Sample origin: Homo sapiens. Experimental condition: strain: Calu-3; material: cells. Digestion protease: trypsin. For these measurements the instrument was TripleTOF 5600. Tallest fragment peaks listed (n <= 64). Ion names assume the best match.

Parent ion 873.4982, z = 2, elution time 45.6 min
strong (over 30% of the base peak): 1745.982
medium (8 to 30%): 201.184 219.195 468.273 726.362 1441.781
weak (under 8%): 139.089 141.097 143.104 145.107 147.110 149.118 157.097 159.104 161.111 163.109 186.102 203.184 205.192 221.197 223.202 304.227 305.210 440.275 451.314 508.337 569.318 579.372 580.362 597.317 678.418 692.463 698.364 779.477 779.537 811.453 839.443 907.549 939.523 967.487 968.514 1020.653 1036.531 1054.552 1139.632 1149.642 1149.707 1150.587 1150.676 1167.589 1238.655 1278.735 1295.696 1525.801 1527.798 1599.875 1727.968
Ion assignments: 451.31 -> y1 +K[iTRAQ8plex]; 508.34 -> y2 +G; 579.37 -> y3 +A; 692.46 -> y4 +L; 907.55 -> y6 +QS; 1020.65 -> y7 +L; 1278.74 -> y9 +EE; 468.27 -> b1 +[iTRAQ8plex]-Y; 597.32 -> b2 +E; 726.36 -> b3 +E; 839.44 -> b4 +L; 967.49 -> b5 +Q; 1054.55 -> b6 +S; 1238.66 -> b8 +LA; 1295.70 -> b9 +G; 1036.53 -> b6-H2O; 1150.59 -> b7-NH3; 440.28 -> a1; 569.32 -> a2; 698.36 -> a3; 811.45 -> a4; 1745.98 -> parent; 305.21 -> whole tag
Peptide call: [iTRAQ8plex]-YEELQSLAGK[iTRAQ8plex]
Probability: 0.99
Theoretical neutral mass: 1744.9821 Da
Matched intensity: 63%
Bond coverage: 9 of 9
From protein: Keratin, type II cytoskeletal 8 (KRT8, P05787)
Taxon: Homo sapiens
Measured neutral mass: 1744.982 Da